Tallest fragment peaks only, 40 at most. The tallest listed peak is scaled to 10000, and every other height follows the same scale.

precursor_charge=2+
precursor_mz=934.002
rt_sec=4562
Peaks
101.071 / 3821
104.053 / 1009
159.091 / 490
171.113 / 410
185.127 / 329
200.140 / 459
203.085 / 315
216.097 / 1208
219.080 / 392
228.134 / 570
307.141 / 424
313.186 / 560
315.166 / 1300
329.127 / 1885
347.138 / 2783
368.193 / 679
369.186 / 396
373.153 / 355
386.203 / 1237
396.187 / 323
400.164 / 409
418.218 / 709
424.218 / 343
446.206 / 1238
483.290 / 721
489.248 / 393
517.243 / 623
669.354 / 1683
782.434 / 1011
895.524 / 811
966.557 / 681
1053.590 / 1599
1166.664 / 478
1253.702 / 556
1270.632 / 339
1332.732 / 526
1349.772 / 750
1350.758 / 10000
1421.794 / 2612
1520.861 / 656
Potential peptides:
1. MSQVAPSLSALIGEAVGAR(+10.01): 99%
Mods: a heavy SILAC label on R19; Monoisotopic mass: 1865.9909 Da; Taxon: Homo sapiens; Precursor neutral mass: 1865.989 Da
Peak annotations: Imm-Q = 101.071; Imm-M = 104.053; int. VA = 171.113; y1 = 185.127; int. QV-CO = 200.140; int. SQ = 216.097; b2 = 219.080; int. QV = 228.134; y3 = 313.186; int. SQV = 315.166; b3-H2O = 329.127; b3 = 347.138; int. SQVA = 386.203; b4 = 446.206; y5 = 483.290; a5 = 489.248; b5 = 517.243; y7 = 669.354; y8 = 782.434; y9 = 895.524; y10 = 966.557; y11 = 1053.590; y12 = 1166.664; y13 = 1253.702; y14 = 1350.758; y15 = 1421.794; y16 = 1520.861

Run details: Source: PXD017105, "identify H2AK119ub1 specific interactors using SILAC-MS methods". The sample under study is from Homo sapiens. Sample details: strain: HEK293T; material: nuclear extract pull-down; extract: mononucleosome pull-down, in-gel digest; bait: H2AK119ub1 mononucleosome and unmodified H2A mononucleosome mixed. The protease here was trypsin. Mass spectrometer Q Exactive, fragmentation HCD.